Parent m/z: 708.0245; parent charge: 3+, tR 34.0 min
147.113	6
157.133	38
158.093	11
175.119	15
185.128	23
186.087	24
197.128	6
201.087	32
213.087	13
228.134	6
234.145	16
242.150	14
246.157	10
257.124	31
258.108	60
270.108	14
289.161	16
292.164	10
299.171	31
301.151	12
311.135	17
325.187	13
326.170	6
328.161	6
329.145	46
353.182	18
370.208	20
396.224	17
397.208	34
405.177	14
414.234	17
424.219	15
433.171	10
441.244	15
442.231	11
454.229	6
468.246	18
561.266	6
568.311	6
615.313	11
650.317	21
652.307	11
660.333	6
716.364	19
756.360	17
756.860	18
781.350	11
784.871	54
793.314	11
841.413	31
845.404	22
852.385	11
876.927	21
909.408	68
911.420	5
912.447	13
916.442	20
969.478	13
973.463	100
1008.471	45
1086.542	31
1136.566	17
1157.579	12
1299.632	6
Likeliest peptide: ALNAALGPDYKVGAEYAENR, probability 99%
Modifications: none; Chemical formula: C93H144N26O31; Precursor error: +1.2 ppm; Cleavages seen: 15 of 19; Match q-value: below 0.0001; Protein: Uncharacterized protein (CCNA_03889, A0A0H3ICS0); Stretches of unproven order: A1-L2, P8-D9, Y16-E18
Assignments: {"y1": 175.119, "y2": 289.161, "y5": 652.307, "y6": 781.350, "y7": 852.385, "y8": 909.408, "y9": 1008.471, "y10": 1136.566, "y11": 1299.632, "y11^2": 650.317, "y13^2": 756.360, "y14^2": 784.871, "y15^2": 841.413, "y16^2": 876.927, "y17^2": 912.447, "y18^2": 969.478, "b2": 185.128, "b3": 299.171, "b4": 370.208, "b5": 441.244, "y1-NH3": 158.093, "b4-NH3": 353.182, "b5-NH3": 424.219, "a2": 157.133, "int NA": 186.087, "int AE": 201.087, "int PD": 213.087, "int LN": 228.134, "int ALG": 242.150, "int NAA": 257.124, "int GPD": 270.108, "int YK": 292.164, "int GPDY": 433.171, "int PDYKVG": 660.333, "y13^2 isotope": 756.860}
Likely interfering peptide: GAEALGAETFAYSK/2 at m/z 707.85, with y1 147.113, y2 234.145, b3 258.108, b4 329.145, y3 397.208, b5 442.231, y4 468.246, y5 615.313, y6 716.364, y7 845.404, y8 916.442, y9 973.463, y10 1086.542, y11 1157.579

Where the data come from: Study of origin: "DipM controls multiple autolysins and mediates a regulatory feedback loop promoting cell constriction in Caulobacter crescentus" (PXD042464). The biological source of the sample is Caulobacter vibrioides. Experimental condition: strain: NA1000 derivative; material: cells; extract: anti-FLAG co-immunoprecipitation after formaldehyde crosslinking. Enzyme: trypsin. Precursors were fragmented using HCD; instrument: Q Exactive Plus.